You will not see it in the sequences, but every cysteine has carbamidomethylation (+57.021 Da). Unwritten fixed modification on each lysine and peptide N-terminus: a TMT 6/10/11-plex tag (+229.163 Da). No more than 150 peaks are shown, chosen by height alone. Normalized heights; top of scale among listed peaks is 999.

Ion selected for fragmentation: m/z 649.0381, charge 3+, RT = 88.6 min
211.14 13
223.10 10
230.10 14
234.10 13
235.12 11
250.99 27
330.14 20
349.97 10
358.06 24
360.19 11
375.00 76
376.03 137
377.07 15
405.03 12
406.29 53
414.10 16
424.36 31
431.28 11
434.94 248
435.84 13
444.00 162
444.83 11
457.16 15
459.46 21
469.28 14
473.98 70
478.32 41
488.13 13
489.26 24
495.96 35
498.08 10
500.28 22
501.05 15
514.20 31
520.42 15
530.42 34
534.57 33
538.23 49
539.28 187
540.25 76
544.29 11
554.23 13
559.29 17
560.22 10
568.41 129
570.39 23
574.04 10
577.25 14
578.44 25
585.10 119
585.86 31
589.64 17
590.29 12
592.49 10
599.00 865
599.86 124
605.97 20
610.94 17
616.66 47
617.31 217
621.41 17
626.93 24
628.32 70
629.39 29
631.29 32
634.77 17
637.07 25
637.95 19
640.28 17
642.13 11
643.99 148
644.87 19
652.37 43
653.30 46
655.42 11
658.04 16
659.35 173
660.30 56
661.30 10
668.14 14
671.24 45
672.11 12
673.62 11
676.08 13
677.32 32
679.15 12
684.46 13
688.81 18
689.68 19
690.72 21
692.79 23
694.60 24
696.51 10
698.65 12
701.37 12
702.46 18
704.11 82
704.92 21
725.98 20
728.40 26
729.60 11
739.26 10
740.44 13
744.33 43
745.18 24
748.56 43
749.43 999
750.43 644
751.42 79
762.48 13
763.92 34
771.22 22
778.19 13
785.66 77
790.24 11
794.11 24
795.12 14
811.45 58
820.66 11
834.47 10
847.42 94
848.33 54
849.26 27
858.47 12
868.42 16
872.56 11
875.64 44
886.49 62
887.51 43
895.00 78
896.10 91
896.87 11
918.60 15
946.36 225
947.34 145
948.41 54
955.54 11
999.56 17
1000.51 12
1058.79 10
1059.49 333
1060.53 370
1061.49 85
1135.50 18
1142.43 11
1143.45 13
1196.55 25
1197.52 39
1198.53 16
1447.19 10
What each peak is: y1 376.03; y2 539.28; y3 652.37; y4 749.43; y5 886.49; y5++ 444.00; y6++ 500.28; y8++ 578.44; y9++ 643.99; b4 659.35; b6 847.42; b6++ 424.36; b7 946.36; b8 1059.49; b9 1196.55; b9++ 599.00; b11++ 704.11; a4 631.29; y1 isotope 377.07; y2 isotope 540.25; b4 isotope 660.30; b6 isotope 848.33; y5 isotope 887.51; b7 isotope 947.34
Candidates:
1. QVSDMGVIHPLYK 99%
Error: +0.8 ppm
Cleavages seen: 9 of 12
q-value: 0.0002

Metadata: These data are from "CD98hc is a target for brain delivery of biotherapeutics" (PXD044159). Sample from Homo sapiens. The study engineers an Fc-based transport vehicle binding CD98hc (SLC3A2) to carry antibodies across the blood-brain barrier, and characterises its kinetics and biodistribution in knock-in mice and cynomolgus monkeys. These runs are TMT-multiplexed proteomics of isolated brain vessels (capillaries), likely used to profile membrane transporter targets such as CD98hc at the blood-brain barrier. The runs are two TMT sets, each split into 8 high-pH fractions. Enzyme: trypsin. Data were collected with CID fragmentation on Orbitrap Fusion. Fragments were measured at unit resolution, so match them within 0.5 m/z.